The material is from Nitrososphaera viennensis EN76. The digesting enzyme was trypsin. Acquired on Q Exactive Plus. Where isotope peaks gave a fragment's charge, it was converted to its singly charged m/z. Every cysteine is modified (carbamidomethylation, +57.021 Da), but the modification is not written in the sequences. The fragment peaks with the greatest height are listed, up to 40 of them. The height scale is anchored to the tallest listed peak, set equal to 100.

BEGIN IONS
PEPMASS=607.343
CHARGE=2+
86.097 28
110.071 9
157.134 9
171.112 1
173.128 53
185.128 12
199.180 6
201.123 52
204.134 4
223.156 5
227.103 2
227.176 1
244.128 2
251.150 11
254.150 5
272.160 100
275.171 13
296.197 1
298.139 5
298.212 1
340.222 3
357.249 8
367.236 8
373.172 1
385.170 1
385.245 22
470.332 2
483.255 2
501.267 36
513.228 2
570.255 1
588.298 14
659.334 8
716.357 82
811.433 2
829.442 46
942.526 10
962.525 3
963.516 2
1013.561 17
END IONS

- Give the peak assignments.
  204.134 is y2 +GK, 275.171 is y3 +A, 501.267 is y5 +PE, 588.298 is y6 +S, 659.334 is y7 +A, 716.357 is y8 +G, 829.442 is y9 +I, 942.526 is y10 +L, 1013.561 is y11 +A, 201.123 is b2 +SI, 272.160 is b3 +A, 385.245 is b4 +L, 483.255 is y5-18, 811.433 is y9-18, 254.150 is b3-18, 367.236 is b4-18, 173.128 is a2, 357.249 is a4, 157.134 is internal-IA-28, 171.112 is internal-IG, 185.128 is internal-IA, 199.180 is internal-LI-28, 227.103 is internal-PE, 227.176 is internal-LI, 298.139 is internal-PEA, 298.212 is internal-IAL, 385.170 is internal-ASPE, 86.097 is L/I immonium

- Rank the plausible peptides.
  SIALIGASPEAGK - 0.99

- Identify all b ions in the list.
  b2, b3 and b4.